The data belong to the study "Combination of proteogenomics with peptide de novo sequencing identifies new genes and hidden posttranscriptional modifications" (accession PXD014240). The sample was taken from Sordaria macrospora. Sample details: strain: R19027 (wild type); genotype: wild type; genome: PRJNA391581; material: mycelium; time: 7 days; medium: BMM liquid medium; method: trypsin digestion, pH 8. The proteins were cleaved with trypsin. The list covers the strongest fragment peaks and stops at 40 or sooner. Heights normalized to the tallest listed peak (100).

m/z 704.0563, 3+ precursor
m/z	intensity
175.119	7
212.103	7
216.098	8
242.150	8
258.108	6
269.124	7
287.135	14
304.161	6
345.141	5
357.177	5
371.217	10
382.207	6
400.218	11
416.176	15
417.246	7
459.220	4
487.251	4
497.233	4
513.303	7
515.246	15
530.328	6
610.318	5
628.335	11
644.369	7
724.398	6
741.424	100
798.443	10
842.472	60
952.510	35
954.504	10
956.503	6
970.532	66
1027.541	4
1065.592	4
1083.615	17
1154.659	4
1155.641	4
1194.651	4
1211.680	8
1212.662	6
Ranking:
1) ASQEVILSAGAIQTPNLLER (prob. 0.99)
Elemental formula: C91H156N26O31; Error: +1.9 ppm; Share of listed intensity explained: 91%; Taxon: Sordaria macrospora; Residues whose order the peaks leave open: A1-Q3, S8-A9
Annotation:
| m/z | ion |
|---|---|
| 741.424 | b7 |
| 970.532 | y8 |
| 842.472 | y7 |
| 952.510 | y8-H2O |
| 1083.615 | y9 |
| 416.176 | b4 |
| 515.246 | b5 |
| 287.135 | b3 |
| 628.335 | b6 |
| 400.218 | y3-NH3 |
| 371.217 | y6²⁺ |
| 216.098 | internal SQ |
| 242.150 | internal IQ |
| 1211.680 | y11 |
| 269.124 | b3-H2O |
| 212.103 | internal PN |
| 175.119 | y1 |
| 644.369 | y5 |
| 513.303 | y4-NH3 |
| 417.246 | y3 |
| 956.503 | b10 |
| 304.161 | y2 |
| 258.108 | internal QE |
| 530.328 | y4 |
| 357.177 | internal QEV |
| 345.141 | internal SQE |
| 610.318 | b6-H2O |
| 497.233 | b5-H2O |
| 1065.592 | y9-H2O |
| 1027.541 | b11 |
| 1154.659 | y10 |
| 1194.651 | y11-NH3 |
| 487.251 | a5 |